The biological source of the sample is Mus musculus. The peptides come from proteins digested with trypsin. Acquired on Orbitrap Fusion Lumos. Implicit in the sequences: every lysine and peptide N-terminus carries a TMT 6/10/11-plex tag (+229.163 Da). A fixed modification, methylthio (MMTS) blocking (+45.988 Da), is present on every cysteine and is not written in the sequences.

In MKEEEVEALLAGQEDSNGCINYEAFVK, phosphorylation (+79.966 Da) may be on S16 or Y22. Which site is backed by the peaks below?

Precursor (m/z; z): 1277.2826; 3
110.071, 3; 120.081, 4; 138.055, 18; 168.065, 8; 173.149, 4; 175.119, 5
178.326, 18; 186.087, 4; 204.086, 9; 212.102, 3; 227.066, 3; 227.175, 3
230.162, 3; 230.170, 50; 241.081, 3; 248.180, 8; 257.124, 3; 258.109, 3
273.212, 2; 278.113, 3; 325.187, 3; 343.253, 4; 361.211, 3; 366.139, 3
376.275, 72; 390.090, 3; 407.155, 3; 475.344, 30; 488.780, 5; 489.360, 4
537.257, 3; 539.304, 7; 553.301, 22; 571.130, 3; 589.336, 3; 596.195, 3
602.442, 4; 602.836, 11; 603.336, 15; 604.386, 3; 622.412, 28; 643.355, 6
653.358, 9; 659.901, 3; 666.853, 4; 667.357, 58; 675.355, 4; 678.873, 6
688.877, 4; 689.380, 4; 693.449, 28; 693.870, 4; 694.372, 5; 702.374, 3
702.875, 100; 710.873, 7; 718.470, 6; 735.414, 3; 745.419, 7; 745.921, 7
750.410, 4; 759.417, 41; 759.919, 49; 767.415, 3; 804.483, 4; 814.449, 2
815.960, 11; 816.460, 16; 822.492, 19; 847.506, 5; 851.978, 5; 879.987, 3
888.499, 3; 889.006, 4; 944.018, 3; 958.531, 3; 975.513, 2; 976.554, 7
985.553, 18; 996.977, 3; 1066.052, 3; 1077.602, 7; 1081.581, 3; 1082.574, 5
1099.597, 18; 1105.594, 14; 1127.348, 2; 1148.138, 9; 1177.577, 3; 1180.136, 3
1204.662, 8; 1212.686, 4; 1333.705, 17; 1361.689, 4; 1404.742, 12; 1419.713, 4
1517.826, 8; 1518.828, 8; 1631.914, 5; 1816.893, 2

The site turns out to be S16: MKEEEVEALLAGQEDS(ph)NGCINYEAFVK. Take y(6) at 985.553, y(7) at 1099.597 and y(8) at 1212.686: this evidence fits S16 and not Y22.

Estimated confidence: 0.99
Annotated peaks:
- b(8)++, 702.88
- y(1), 376.28
- b(7)++, 667.36
- tag ion, 230.17
- b(9)++ M+1, 759.92
- b(9)++, 759.42
- y(2), 475.34
- y(3), 622.41
- y(4), 693.45
- b(5)++, 553.30
- y(5), 822.49
- y(6), 985.55
- y(7), 1099.60
- b(7), 1333.71
- b(10)++ M+1, 816.46
- b(6)++ M+1, 603.34
- b(5), 1105.59
- b(8), 1404.74
- b(6)++, 602.84
- b(10)++, 815.96
- b(9) M+1, 1518.83
- b(6), 1204.66
- b(9), 1517.83
- b(4), 976.55
- a(5), 1077.60
- b(2), 718.47
- b(3), 847.51
- y(7)-NH3, 1082.57
- b(4)++, 488.78
- b(8)-H2O++ M+1, 694.37
- b(9)-H2O++, 750.41
- y(8), 1212.69
- b(8)-H2O++, 693.87
- y(5)-H2O, 804.48
- immonium F, 120.08
- GQ internal, 186.09
- y(9), 1361.69
- LL internal, 227.18
- b(13)++, 944.02
- QE internal, 258.11
- NY internal, 278.11
- b(12)++, 879.99
- y(7)-H2O, 1081.58
- b(15)++, 1066.05
- NYE internal, 407.16
- b(1), 361.21
- AGQ internal, 257.12